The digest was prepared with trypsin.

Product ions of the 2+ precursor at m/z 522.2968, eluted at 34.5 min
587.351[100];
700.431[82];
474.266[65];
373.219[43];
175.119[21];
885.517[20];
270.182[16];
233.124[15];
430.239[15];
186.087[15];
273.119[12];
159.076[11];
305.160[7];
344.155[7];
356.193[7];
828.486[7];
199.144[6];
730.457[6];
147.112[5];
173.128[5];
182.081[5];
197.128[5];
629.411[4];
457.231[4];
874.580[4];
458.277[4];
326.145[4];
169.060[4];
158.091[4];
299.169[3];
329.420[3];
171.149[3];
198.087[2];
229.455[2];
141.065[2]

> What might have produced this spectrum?
ASGQLLTPTR
Certainty: very high, 99%
Runners-up: none close

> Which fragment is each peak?
b2-H2O+ = 141.065 | y1-NH3+ = 158.091 | b2+ = 159.076 | y1+ = 175.119 | int. GQ = 186.087 | b3-H2O+ = 198.087 | int. SGQ = 273.119 | int. GQL = 299.169 | b4-H2O+ = 326.145 | b4+ = 344.155 | y3-NH3+ = 356.193 | y3+ = 373.219 | y4+ = 474.266 | y5+ = 587.351 | y6+ = 700.431 | y7+ = 828.486 | y8+ = 885.517